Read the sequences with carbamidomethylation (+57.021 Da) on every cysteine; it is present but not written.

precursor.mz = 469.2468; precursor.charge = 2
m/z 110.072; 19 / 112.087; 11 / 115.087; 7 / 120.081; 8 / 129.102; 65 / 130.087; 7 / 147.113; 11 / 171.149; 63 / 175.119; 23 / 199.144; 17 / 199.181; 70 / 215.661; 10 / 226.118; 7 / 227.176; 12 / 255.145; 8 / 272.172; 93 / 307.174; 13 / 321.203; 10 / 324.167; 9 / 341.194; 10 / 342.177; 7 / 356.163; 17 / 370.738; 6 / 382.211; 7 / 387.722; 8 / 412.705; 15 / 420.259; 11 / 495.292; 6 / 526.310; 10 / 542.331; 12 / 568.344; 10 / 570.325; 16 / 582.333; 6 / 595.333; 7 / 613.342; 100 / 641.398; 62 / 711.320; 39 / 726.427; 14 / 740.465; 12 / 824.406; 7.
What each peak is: y5-H3PO4 (613.342) | a2 (199.181) | y5 (711.320) | y1 (175.119) | y5^2+ (356.163) | y6^2+ (412.705) | y6-H3PO4 (726.427) | y5-H3PO4^2+ (307.174) | b2 (227.176) | immonium R-NH3 (112.087) | precursor-H3PO4^2+ (420.259) | y4-H2O (526.310) | y6 (824.406)
Match: LLS(ph)QLQR
Estimated confidence: leaning, 65%
Could also be: none of these (doubtful, 35%)

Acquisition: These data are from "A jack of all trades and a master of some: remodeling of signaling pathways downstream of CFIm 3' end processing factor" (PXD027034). Sample from Homo sapiens. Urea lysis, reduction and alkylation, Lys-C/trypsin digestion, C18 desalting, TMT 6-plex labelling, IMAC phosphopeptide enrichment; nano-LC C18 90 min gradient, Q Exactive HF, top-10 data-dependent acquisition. The sample: material: cultured cells (cell line). The mass spectrometer was Q Exactive HF.